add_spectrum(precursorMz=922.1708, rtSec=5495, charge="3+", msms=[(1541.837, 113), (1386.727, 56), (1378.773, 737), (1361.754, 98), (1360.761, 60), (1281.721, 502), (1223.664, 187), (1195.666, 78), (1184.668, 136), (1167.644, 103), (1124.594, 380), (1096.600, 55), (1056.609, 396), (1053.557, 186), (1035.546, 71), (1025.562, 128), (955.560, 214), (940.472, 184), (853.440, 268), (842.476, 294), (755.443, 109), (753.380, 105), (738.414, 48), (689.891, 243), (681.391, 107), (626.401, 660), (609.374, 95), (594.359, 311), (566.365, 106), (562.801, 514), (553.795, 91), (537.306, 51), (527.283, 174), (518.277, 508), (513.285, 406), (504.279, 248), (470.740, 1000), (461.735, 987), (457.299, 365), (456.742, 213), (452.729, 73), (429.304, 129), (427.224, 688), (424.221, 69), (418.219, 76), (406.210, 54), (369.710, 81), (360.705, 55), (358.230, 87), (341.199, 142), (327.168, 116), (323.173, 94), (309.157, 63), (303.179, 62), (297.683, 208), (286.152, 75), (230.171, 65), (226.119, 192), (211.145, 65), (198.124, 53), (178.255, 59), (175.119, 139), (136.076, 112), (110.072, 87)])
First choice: [+229.1629]-AGVHSGDSIAVYPPQTLSEPLIQR - 99%
Chemical formula: C120[13C]4H199N32[15N]O38
Calculated monoisotopic mass: 2763.4758 Da
Cleavages seen: 20 of 23
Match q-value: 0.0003
Source protein: Carbamoyl phosphate synthase large chain (carB, B8FT10)
Protein positions: 782-805
Protein's organism: Desulfitobacterium hafniense
Precursor neutral mass: 2763.491 Da
Residues whose order the peaks leave open: A1-G2, P20-I22
Fragment ions: [(110.072, "H immonium"), (136.076, "Y immonium"), (175.119, "y1"), (198.124, "internal-PQ-CO"), (211.145, "internal-PL"), (226.119, "internal-PQ"), (230.171, "intact tag"), (286.152, "y2-NH3"), (297.683, "b4 2+"), (303.179, "y2"), (309.157, "internal-PQT-H2O"), (323.173, "internal-PPQ"), (327.168, "internal-PQT"), (341.199, "b5 2+"), (358.230, "b2"), (360.705, "b6-H2O 2+"), (369.710, "b6 2+"), (418.219, "b7-H2O 2+"), (424.221, "internal-PPQT"), (427.224, "b7 2+"), (429.304, "a3"), (457.299, "b3"), (461.735, "b8-H2O 2+"), (470.740, "b8 2+"), (518.277, "b9-H2O 2+"), (527.283, "b9 2+"), (537.306, "internal-PPQTL"), (553.795, "b10-H2O 2+"), (562.801, "b10 2+"), (566.365, "a4"), (594.359, "b4"), (609.374, "y5-NH3"), (626.401, "y5"), (681.391, "b5"), (689.891, "y12 2+"), (738.414, "b6"), (755.443, "y6"), (842.476, "y7"), (853.440, "b7"), (940.472, "b8"), (955.560, "y8"), (1025.562, "a9"), (1035.546, "b9-H2O"), (1053.557, "b9"), (1056.609, "y9"), (1096.600, "a10"), (1124.594, "b10"), (1167.644, "y10-NH3"), (1184.668, "y10"), (1195.666, "a11"), (1223.664, "b11"), (1281.721, "y11"), (1360.761, "y12-H2O"), (1361.754, "y12-NH3"), (1378.773, "y12"), (1386.727, "b12"), (1541.837, "y13")]

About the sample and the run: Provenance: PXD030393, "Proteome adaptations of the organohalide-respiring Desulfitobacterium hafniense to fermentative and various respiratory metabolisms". This sample is of Desulfitobacterium hafniense DCB-2 origin. Recorded for this sample: strain: DCB-2; material: cells; extract: OFF-Gel peptide fraction; fraction: 05. The protease here was trypsin. How were the spectra acquired? On Orbitrap Fusion Lumos, using HCD.